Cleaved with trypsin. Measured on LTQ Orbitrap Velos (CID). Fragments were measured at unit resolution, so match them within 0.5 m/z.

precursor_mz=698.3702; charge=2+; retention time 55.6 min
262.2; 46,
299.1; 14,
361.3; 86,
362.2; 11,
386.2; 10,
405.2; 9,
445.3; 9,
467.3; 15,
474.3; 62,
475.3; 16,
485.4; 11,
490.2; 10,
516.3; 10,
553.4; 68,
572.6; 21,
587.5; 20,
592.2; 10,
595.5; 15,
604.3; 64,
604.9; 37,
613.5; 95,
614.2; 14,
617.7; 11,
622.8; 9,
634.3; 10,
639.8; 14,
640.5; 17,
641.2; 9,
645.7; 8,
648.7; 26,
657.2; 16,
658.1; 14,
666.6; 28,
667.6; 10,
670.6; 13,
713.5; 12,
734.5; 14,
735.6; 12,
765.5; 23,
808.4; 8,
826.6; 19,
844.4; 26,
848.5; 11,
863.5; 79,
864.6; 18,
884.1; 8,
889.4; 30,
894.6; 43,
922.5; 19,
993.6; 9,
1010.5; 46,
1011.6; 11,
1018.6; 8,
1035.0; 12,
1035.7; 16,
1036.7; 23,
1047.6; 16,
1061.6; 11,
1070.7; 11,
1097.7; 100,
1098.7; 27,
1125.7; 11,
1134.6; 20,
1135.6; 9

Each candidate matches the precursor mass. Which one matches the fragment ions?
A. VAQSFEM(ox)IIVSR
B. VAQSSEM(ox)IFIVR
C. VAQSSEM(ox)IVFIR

A, peptide VAQSFEM(ox)IIVSR. Series b and y, matched ions: 15 for A, 6 for B and 6 for C.

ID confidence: confident
Peaks accounted for:
262.2: y2
299.1: b3
361.3: y3
362.2: y3 iso1
386.2: b4
474.3: y4
475.3: y4 iso1
516.3: b5-17
587.5: y5
613.5: y10(2+)
734.5: y6
863.5: y7
864.6: y7 iso1
922.5: b8
1010.5: y8
1011.6: y8 iso1
1018.6: b9-17
1035.7: b9
1097.7: y9
1098.7: y9 iso1
1134.6: b10
1135.6: b10 iso1